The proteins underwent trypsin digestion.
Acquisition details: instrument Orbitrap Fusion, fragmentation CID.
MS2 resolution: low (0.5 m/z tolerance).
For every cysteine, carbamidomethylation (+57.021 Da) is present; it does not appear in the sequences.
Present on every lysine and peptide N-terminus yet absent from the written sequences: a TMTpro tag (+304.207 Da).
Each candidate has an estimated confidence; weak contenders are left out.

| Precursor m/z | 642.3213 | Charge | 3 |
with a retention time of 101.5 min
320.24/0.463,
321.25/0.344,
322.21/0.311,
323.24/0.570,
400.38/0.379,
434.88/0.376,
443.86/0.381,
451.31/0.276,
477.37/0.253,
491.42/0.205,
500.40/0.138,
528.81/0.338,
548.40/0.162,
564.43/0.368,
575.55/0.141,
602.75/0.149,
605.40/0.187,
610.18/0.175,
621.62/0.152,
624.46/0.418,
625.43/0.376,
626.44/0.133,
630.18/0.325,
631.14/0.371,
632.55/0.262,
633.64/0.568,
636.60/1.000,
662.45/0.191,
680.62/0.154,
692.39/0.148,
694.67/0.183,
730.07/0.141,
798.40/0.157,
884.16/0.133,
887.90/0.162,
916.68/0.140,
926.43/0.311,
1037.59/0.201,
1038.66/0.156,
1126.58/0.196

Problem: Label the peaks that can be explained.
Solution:
- y6, 798.40
- y7, 926.43
- y9, 1126.58
- y10^2+, 632.55
- b3, 662.45
- b5^2+, 443.86
- b6^2+, 500.40
- b8^2+, 630.18
- b9^2+, 694.67
- b10^2+, 730.07
- b6-H2O^2+, 491.42
- prec-H2O^3+, 636.60

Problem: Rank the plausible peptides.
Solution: DLEHSLQMEAYER (confidence 0.99)

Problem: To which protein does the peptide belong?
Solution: Serine/threonine-protein kinase MRCK beta (CDC42BPB, Q9Y5S2), residues 433 to 445.